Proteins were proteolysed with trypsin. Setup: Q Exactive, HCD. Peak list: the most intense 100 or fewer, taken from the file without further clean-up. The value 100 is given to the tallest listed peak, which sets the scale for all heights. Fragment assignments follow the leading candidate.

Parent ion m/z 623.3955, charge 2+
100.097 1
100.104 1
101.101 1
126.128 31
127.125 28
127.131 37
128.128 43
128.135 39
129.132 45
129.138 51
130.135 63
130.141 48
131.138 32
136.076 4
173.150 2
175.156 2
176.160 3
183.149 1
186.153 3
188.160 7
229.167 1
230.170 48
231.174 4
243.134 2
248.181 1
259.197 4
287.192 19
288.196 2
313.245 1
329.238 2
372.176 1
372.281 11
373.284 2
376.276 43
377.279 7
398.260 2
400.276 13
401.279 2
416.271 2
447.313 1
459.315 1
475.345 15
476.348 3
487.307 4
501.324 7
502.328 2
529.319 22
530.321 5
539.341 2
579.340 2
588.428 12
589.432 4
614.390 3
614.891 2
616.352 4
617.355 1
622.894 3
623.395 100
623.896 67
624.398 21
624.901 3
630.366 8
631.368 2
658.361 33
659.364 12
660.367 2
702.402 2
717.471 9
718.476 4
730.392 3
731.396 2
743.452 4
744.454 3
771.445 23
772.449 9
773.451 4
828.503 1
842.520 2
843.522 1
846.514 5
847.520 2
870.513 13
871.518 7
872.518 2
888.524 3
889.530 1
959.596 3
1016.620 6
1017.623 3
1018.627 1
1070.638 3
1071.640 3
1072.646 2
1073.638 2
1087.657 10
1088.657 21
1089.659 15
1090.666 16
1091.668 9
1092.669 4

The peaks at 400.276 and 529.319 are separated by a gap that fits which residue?
Observed difference: 129.043. Matching residue: glutamate (E). Residue mass: 129.043.

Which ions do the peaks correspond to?
376.28 → y1+ +K(tmt)
475.35 → y2+ +V
588.43 → y3+ +L
717.47 → y4+ +E
846.51 → y5+ +E
959.60 → y6+ +L
287.19 → b1+ +(tmt)-G
400.28 → b2+ +L
529.32 → b3+ +E
658.36 → b4+ +E
771.45 → b5+ +L
870.51 → b6+ +V
828.50 → y5-H2O+
259.20 → a1+
372.28 → a2+
501.32 → a3+
630.37 → a4+
743.45 → a5+
842.52 → a6+
614.39 → precursor-H2O++
623.40 → precursor++
243.13 → int(LE)
372.18 → int(LEE)
230.17 → intact tag
126.13 → reporter ion
127.13 → reporter ion
127.13 → reporter ion
128.13 → reporter ion
128.14 → reporter ion
129.13 → reporter ion
129.14 → reporter ion
130.14 → reporter ion
130.14 → reporter ion
131.14 → reporter ion
231.17 → intact tag isotope
288.20 → b1+ isotope
373.28 → a2+ isotope
377.28 → y1+ isotope
401.28 → b2+ isotope
476.35 → y2+ isotope
502.33 → a3+ isotope
530.32 → b3+ isotope
589.43 → y3+ isotope
614.89 → precursor-H2O++ isotope
623.90 → precursor++ isotope
624.40 → precursor++ 2nd isotope
624.90 → precursor++ 3rd isotope
631.37 → a4+ isotope
659.36 → b4+ isotope
660.37 → b4+ 2nd isotope
718.48 → y4+ isotope
744.45 → a5+ isotope
772.45 → b5+ isotope
773.45 → b5+ 2nd isotope
843.52 → a6+ isotope
847.52 → y5+ isotope
871.52 → b6+ isotope
872.52 → b6+ 2nd isotope

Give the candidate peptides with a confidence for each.
(tmt)-GLEELVK(tmt)
Estimated probability: 0.99

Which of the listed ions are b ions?
b1, b2, b3, b4, b5 and b6.

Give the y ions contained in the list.
y1, y2, y3, y4, y5 and y6.